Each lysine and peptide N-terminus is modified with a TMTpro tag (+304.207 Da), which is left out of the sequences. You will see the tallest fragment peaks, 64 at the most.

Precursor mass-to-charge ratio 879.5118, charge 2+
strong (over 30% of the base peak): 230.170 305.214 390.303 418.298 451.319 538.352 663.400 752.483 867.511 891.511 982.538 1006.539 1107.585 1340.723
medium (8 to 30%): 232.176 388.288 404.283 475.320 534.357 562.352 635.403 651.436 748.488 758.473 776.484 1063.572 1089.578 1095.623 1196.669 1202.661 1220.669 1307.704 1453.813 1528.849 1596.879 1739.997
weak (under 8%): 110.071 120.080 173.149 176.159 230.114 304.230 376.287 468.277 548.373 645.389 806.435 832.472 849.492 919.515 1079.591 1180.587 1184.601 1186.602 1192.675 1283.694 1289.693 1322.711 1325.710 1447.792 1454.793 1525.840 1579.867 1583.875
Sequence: IGSTIDDTISK 0.99
Modifications: only the fixed ones
Calculated mass: 1757.0068 Da
Precursor mass error: +1.3 ppm
Share of listed intensity explained: 79%
Bond coverage: 10 of 10
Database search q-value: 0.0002
Protein match: Clathrin interactor 1 (Clint1, Q99KN9)
Protein's organism: Mus musculus
Residues whose order the peaks leave open: none
Marked peaks: 305.214: whole tag; 390.303: a1; 418.298: b1; 451.319: y1; 475.320: b2; 534.357: a3; 538.352: y2; 562.352: b3; 635.403: a4; 645.389: b4-H2O; 651.436: y3; 663.400: b4; 748.488: a5; 752.483: y4; 758.473: b5-H2O; 776.484: b5; 849.492: y5-H2O; 867.511: y5; 891.511: b6; 982.538: y6; 1006.539: b7; 1079.591: a8; 1089.578: b8-H2O; 1095.623: y7; 1107.585: b8; 1192.675: a9; 1196.669: y8; 1202.661: b9-H2O; 1220.669: b9; 1283.694: y9; 1289.693: b10-H2O; 1307.704: b10; 1322.711: y10-H2O; 1340.723: y10

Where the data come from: The sample originates from Mus musculus. Digestion enzyme: trypsin. The spectra were recorded on Orbitrap Fusion Lumos.